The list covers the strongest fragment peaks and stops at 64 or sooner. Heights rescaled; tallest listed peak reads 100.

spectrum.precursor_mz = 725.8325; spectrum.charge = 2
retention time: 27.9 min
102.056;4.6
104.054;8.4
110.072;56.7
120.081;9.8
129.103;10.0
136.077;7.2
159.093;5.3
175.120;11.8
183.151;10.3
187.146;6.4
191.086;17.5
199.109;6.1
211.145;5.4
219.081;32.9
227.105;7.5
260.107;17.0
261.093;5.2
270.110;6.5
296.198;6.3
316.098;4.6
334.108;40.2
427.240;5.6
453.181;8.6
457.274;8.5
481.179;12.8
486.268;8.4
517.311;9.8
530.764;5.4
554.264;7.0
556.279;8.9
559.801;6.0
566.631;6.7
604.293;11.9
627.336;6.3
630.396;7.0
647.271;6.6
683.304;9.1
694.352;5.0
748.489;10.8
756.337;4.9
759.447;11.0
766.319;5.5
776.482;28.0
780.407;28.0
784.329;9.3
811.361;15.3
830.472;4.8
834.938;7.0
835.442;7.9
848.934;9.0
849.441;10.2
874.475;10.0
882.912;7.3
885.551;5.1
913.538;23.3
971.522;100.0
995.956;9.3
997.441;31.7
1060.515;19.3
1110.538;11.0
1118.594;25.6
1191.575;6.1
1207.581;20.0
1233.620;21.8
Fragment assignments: 175.120 y1, 1060.515 y9, 530.764 y9++, 260.107 b2, 102.056 imm(E), 104.054 imm(M)
Leading candidate: MQMPEMLDNVSR (confidence 90%)
Matched intensity: 8% | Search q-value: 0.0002 | Precursor neutral mass: 1449.650 Da | Order not fixed by the main ion series: M1-Q2, P4-S11
Likely interfering peptide: NPVRLPVHPEAFSDHPLWQEYSER (4+, m/z 726.62): 683.304 y5, 776.482 b7, 811.361 y6, 913.538 b8, 997.441 y7, 1207.581 y9

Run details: Biological source: Acididesulfobacillus acetoxydans. Recorded for this sample: strain: DSM 29876; material: cells; medium: anoxic basal medium with glycerol and yeast extract; time: mid-exponential phase; treatment: nitrate as electron acceptor (20 mM nitrate). The digest was prepared with trypsin. The instrument in this experiment was Orbitrap Exploris 480; ions were fragmented by HCD.